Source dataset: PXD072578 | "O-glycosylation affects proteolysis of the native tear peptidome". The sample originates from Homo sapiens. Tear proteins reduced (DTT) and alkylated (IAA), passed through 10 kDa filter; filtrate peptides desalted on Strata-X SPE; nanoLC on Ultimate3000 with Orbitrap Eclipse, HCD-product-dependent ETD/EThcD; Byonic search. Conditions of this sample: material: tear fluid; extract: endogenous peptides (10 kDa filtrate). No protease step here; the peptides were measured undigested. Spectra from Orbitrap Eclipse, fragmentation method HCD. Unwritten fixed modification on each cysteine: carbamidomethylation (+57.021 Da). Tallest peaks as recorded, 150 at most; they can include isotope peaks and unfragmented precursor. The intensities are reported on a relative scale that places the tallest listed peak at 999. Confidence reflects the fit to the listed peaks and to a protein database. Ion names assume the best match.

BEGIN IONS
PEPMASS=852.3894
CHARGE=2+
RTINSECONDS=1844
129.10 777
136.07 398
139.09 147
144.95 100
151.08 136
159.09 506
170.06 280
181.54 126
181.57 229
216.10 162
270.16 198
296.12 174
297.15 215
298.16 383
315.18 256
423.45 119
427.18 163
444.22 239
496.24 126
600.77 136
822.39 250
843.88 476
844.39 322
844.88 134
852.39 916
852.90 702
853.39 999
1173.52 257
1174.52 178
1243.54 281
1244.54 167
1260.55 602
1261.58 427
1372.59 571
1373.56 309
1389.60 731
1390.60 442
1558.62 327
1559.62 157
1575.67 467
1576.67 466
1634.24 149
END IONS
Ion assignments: 296.12 (y2), 1173.52 (y10), 1260.55 (y11), 1389.60 (y12), 1575.67 (y13), 315.18 (b2), 444.22 (b3), 822.39 (y7-NH3), 1243.54 (y11-NH3), 1372.59 (y12-NH3), 1558.62 (y13-NH3), 298.16 (b2-NH3), 843.88 (parent-NH3^2), 852.39 (parent^2), 216.10 (int NT), 136.07 (Imm-Y), 159.09 (Imm-W), 852.90 (parent^2 isotope), 853.39 (parent^2 2nd isotope), 1174.52 (y10 isotope), 1244.54 (y11-NH3 isotope), 1390.60 (y12 isotope), 1559.62 (y13-NH3 isotope), 1576.67 (y13 isotope)
Best match: KWESGYNTRATNYN
Est. probability: 0.90
Also possible: none
Calculated monoisotopic mass: 1702.7699 Da | Precursor mass error: -3.3 ppm | Explained intensity: 71% | Bonds covered: 5 of 13 | Order not fixed by the main ion series: G5-N12, Y13-N14